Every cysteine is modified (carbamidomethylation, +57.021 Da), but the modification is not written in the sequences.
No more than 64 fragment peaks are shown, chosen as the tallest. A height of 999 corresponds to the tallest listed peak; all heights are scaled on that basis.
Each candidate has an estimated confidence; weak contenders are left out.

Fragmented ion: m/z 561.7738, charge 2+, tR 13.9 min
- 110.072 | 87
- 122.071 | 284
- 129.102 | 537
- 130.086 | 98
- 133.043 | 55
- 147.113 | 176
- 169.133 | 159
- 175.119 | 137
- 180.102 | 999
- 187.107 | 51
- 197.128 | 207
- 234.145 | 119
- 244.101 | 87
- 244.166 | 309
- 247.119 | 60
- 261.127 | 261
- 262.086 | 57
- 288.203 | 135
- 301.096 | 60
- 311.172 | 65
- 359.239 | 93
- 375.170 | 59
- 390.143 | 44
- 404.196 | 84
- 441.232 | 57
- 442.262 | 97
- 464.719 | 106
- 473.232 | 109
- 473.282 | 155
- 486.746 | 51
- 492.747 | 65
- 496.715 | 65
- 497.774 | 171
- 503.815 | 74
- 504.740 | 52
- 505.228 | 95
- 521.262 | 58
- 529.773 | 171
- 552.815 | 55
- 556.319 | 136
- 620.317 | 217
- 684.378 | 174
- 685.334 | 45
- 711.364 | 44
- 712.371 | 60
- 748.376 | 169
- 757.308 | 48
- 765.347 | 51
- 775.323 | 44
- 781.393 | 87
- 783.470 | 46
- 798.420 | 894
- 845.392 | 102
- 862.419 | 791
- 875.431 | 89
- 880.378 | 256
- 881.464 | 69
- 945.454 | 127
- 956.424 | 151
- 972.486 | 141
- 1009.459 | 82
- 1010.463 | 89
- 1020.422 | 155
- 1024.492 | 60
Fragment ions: b(2)-CH4SO+ (197.128), b(2)+ (261.127), y(2)+ (288.203), b(3)-CH4SO+ (311.172), y(3)+ (359.239), b(3)+ (375.170), M[Oxidation]NQ internal (390.143), y(8)-CH4SO++ (473.232), y(4)+ (473.282), y(8)-NH3++ (496.715), y(8)++ (505.228), precursor-CH4SO++ (529.773), y(5)-CH4SO+ (556.319), y(5)+ (620.317), y(6)-CH4SO+ (684.378), y(6)+ (748.376), y(7)-CH4SO+ (798.420), y(7)-NH3+ (845.392), y(7)+ (862.419), y(8)-CH4SO+ (945.454), y(8)+ (1009.459), y(8)+ 13C (1010.463)
Proposed sequence: LM[Oxidation]NQM[Oxidation]NARL
Match confidence: 0.99
PTMs: oxidation on M2 and oxidation on M5; Error: +0.8 ppm; Bonds covered: 7 of 8; Protein: Hydroxysteroid dehydrogenase-like protein 2 (HSDL2, Q6YN16); Species: Homo sapiens; Order not fixed by the main ion series: R8-L9

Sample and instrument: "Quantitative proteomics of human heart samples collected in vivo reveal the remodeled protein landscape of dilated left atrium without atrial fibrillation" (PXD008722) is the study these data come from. The sample derives from Homo sapiens. Sample conditions: material: right atrium biopsy; clinical group: mitral valve regurgitation; fraction: 10. Protease: trypsin. Instrument = Q Exactive; fragmentation = HCD.